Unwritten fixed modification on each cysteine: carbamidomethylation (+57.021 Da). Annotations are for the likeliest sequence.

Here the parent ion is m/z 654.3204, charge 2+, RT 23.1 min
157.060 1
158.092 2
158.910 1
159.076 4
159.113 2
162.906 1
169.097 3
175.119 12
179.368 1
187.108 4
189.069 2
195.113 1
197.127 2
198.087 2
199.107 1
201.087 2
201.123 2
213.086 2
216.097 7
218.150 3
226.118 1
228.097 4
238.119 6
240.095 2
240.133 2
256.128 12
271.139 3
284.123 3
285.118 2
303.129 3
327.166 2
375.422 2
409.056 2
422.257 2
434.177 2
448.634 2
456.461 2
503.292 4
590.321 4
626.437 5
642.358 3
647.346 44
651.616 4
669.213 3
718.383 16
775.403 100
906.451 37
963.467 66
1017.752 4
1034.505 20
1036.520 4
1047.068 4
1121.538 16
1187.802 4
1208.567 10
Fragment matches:
175.119,y1
503.292,y5
590.321,y6
647.346,y7
718.383,y8
775.403,y9
906.451,y10
963.467,y11
1034.505,y12
1121.538,y13
1208.567,y14
187.108,b2
158.092,y1-NH3
169.097,b2-H2O
256.128,b3-H2O
327.166,b4-H2O
159.113,a2
159.076,internal SA
189.069,internal GM
198.087,internal SAG-H2O
201.123,internal SL
216.097,internal SAG
303.129,internal SSAG
Putative peptide: VSSAGMGAGSAGSLR (0.99)
PTMs: none | Chemical formula: C51H90N18O20S | Theoretical neutral mass: 1306.6299 Da | Precursor error: -2.8 ppm | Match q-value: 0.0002

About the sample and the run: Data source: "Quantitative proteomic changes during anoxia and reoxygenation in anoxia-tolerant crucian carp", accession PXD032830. The study asks how the proteome of the anoxia-tolerant crucian carp responds to anoxia and reoxygenation. Brain, heart and liver from fish kept in normoxia, five days of anoxia, or five days of anoxia plus one day of reoxygenation (six fish per group) were analysed by label-free proteomics. Sample details: organism: Carassius carassius. The peptides result from digestion with trypsin. Spectrometer: Q Exactive.